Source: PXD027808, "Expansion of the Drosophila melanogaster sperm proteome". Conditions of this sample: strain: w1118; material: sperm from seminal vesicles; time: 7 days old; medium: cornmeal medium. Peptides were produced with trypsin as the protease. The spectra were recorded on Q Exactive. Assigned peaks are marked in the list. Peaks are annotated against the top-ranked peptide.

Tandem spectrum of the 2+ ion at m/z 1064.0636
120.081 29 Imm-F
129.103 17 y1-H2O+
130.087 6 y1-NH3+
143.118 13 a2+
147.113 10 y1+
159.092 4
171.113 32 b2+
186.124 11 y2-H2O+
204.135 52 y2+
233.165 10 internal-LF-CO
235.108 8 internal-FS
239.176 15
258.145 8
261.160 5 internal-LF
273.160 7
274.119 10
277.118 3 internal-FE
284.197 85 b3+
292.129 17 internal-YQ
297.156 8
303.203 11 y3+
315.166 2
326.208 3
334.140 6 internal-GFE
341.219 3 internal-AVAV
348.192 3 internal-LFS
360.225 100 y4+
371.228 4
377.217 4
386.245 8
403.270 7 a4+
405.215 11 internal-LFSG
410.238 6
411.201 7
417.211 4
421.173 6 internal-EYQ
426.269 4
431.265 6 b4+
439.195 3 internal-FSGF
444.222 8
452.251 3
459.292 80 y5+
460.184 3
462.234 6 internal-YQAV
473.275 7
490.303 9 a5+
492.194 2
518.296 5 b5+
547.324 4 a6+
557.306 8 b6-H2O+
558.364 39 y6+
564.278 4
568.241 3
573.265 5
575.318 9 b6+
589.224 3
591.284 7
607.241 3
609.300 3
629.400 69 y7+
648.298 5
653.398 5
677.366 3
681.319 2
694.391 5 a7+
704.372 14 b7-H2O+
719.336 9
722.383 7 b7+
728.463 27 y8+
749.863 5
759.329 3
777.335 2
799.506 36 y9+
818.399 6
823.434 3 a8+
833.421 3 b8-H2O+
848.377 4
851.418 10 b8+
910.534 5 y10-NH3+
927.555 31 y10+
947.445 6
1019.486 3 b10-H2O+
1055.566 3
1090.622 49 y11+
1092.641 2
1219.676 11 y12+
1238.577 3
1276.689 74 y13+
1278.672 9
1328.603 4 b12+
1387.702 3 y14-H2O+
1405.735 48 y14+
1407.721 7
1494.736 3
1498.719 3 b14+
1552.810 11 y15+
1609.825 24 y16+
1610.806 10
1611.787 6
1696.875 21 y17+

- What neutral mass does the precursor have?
  With 1.00728 as the proton mass, (m/z − 1.00728) × 2 = 2126.113 Da.

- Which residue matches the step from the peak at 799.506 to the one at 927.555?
  The interval measures 128.049 and matches glutamine (Q), residue mass 128.059.

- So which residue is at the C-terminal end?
  Residue: lysine (K).

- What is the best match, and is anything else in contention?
  GLLFSGFEGEYQAVAVVGVGK (prob. 0.99)

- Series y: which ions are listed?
  y1, y2, y3, y4, y5, y6, y7, y8, y9, y10, y11, y12, y13, y14, y15, y16 and y17.

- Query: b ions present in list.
  b2, b3, b4, b5, b6, b7, b8, b12 and b14.